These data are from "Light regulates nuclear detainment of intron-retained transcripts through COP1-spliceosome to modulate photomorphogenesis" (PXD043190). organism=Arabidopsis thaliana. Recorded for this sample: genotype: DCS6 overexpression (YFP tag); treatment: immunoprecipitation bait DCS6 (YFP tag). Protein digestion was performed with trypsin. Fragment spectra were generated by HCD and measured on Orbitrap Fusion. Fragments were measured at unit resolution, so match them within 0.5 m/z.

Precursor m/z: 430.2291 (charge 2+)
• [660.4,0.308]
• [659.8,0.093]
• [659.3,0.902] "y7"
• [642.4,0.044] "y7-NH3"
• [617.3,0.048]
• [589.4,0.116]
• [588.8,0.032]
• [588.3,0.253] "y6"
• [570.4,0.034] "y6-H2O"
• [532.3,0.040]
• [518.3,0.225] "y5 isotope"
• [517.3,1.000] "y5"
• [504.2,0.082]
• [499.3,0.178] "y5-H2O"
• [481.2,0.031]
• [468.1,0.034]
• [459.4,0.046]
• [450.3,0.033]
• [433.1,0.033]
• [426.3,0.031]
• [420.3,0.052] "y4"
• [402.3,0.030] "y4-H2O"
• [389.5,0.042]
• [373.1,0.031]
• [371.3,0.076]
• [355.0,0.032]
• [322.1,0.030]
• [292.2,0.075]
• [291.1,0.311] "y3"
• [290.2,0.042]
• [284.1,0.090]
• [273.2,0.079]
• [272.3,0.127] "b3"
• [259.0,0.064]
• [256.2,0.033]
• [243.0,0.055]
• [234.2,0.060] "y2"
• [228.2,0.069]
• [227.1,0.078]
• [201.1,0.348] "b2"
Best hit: SLAAPEGSK
Probability correct: 0.99
Could also be: none in contention
PTMs: none
Chemical formula: C36H62N10O14
Mass error: -1.2 ppm
Share of listed intensity explained: 67%
Bond coverage: 6 of 8
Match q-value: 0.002
Order not shown by the fragments: S1-L2, S8-K9